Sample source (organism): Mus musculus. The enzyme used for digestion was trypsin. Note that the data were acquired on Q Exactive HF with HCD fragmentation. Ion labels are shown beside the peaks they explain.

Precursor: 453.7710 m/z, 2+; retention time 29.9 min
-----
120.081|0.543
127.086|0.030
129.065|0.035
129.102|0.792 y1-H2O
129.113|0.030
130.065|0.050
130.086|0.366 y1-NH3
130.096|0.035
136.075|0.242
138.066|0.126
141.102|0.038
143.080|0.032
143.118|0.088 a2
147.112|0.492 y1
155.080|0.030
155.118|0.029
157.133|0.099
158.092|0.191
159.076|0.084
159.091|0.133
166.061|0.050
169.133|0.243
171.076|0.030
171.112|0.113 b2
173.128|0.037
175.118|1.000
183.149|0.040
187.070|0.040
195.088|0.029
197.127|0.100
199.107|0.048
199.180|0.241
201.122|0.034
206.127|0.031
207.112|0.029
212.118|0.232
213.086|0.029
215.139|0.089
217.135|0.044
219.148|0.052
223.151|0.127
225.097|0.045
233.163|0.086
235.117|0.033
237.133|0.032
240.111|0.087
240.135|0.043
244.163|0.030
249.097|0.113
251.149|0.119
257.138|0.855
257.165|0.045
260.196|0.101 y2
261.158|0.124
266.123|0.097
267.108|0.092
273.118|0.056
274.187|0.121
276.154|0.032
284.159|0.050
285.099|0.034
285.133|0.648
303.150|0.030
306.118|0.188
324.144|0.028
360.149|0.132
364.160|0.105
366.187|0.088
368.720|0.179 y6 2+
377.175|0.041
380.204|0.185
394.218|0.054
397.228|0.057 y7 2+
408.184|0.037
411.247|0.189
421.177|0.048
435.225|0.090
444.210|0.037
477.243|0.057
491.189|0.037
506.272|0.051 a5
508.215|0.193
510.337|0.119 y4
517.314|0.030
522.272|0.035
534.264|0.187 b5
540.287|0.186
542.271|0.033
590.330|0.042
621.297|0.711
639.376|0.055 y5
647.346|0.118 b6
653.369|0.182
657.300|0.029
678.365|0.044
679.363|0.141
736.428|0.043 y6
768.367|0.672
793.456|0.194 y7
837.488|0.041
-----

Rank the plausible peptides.
LGPEHIIK, probability 99%
Apparently also in the isolation window: HFLMSDR (2+), giving y1 at 175.118, b2 at 285.133, y3 at 377.175, y4 at 508.215, y5 at 621.297, y6 at 768.367